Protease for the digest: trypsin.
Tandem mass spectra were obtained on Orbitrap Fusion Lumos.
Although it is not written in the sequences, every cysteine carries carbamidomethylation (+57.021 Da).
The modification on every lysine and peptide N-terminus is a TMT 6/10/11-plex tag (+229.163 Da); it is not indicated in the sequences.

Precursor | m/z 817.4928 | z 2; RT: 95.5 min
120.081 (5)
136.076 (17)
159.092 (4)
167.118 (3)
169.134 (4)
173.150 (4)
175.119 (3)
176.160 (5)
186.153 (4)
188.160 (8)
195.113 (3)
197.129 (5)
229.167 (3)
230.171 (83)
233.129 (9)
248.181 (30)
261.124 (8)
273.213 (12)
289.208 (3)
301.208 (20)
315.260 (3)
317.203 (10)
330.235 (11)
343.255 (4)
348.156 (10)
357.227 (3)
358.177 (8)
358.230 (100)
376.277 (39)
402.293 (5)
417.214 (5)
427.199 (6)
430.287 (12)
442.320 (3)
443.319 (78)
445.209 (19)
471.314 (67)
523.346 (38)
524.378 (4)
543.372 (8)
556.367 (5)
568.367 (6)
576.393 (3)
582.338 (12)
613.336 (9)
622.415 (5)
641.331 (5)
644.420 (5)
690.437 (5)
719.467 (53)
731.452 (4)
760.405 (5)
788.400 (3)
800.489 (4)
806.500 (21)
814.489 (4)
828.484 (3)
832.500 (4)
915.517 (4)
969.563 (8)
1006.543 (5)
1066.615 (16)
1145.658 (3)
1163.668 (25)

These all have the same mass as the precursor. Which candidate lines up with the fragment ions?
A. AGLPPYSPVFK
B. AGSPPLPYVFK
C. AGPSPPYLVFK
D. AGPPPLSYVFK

A

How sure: near certain, 99%
Marked peaks: imm F at 120.08 | imm Y at 136.08 | internal-PP-CO at 167.12 | internal-PV-CO at 169.13 | internal-PP at 195.11 | internal-PV at 197.13 | whole tag at 230.17 | internal-PY-CO at 233.13 | internal-PY at 261.12 | a1 at 273.21 | b1 at 301.21 | a2 at 330.24 | internal-PYS at 348.16 | internal-PPY at 358.18 | b2 at 358.23 | y1 at 376.28 | a3 at 443.32 | internal-PPYS at 445.21 | b3 at 471.31 | y2 at 523.35 | b4 at 568.37 | y8^2 at 582.34 | y3 at 622.42 | internal-PPYSPV at 641.33 | y4 at 719.47 | a6 at 800.49 | y5 at 806.50 | b6 at 828.48 | b7 at 915.52 | y6 at 969.56 | y7 at 1066.62 | y8-H2O at 1145.66 | y8 at 1163.67
Probable co-eluting peptide: SLLTSTINSIK/2 at m/z 818.01, with b2 at 430.29 | b3 at 543.37 | y3 at 576.39 | b4 at 644.42 | y4 at 690.44 | b5 at 731.45 | b6 at 832.50